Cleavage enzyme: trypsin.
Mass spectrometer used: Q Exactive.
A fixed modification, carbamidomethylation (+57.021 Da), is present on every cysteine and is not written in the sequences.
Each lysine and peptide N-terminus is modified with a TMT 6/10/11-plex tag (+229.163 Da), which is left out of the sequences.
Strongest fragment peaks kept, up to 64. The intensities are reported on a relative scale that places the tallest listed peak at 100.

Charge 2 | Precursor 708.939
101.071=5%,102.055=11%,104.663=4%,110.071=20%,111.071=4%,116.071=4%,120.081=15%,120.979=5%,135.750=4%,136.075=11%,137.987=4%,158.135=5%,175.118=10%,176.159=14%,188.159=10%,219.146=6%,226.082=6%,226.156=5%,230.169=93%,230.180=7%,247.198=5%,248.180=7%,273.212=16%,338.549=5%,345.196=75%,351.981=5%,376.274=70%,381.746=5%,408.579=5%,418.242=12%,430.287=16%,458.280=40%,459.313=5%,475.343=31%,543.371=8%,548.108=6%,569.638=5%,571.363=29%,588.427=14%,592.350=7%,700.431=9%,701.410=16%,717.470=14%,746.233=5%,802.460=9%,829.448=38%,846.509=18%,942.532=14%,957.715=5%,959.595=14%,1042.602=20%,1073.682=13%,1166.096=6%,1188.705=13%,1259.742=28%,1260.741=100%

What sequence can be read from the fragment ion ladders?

A precursor at m/z 708.939 with charge 2+ means a neutral mass of 1415.863 Da.

y series from the C-terminal end, starting value H2O + H+ (19.018):
y1 376.274: +357.256 = K(+229.16)
y2 475.343: +99.069 = V
y3 588.427: +113.084 = L/I
y4 717.470: +129.043 = E
y5 846.509: +129.039 = E
y6 959.595: +113.086 = L/I
Taking the last y ion from MH+ leaves 457.28 = a gap, perhaps D + L/I, or E + V, or M + P, after taking off the terminal +229.16

b ladder from the N-terminus, baseline proton = 1.007:
b1 345.196: +344.189 = D with the terminal +229.16
b2 458.280: +113.084 = L/I
b3 571.363: +113.083 = L/I
b5 829.448: +258.085 = maybe E + E
b6 942.532: +113.084 = L/I
Delta (MH+ - H2O - last b): 456.33 = a gap, perhaps K(+229.16) + V

DLIEEIVK is the matched peptide, and its calculated mass is 1415.864 Da. Caveat: nothing in these steps tells L from I.

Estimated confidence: 0.99
Peak annotations:
102.055: imm(E)
230.169: whole tag
345.196: b1
376.274: y1
430.287: a2
458.280: b2
475.343: y2
543.371: a3
571.363: b3
588.427: y3
717.470: y4
829.448: b5
846.509: y5
942.532: b6
959.595: y6